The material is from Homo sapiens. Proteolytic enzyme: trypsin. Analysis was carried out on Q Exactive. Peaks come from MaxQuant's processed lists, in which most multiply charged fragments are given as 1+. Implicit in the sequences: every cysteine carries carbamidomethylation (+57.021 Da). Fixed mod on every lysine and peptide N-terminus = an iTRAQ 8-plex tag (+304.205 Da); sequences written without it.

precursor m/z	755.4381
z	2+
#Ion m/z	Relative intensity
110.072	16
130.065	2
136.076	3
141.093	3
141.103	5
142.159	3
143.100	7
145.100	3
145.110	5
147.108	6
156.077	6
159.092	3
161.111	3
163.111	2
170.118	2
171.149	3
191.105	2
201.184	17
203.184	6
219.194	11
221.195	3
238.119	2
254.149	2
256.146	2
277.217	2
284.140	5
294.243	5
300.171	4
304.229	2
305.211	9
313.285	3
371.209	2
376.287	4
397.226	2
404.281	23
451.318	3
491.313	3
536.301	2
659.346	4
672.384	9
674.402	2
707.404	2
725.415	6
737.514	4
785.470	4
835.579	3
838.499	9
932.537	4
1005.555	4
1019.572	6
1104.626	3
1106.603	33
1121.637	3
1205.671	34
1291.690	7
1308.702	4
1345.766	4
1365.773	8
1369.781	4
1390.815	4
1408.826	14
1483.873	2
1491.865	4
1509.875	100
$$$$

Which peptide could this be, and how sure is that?
VSSFLPWIRT
Estimated confidence: very strong

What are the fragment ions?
{"Imm-W": 159.092, "cleaved tag": 305.211, "a1": 376.287, "int. LPW": 397.226, "b1": 404.281, "b2": 491.313, "y5": 672.384, "b4-H2O": 707.404, "b4": 725.415, "y6": 785.470, "b5": 838.499, "y7": 932.537, "y8": 1019.572, "y9": 1106.603, "b7": 1121.637, "b9": 1390.815, "precursor": 1509.875}

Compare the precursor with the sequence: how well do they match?
The m/z should be 755.4402 in theory, so the error is -2.8 ppm.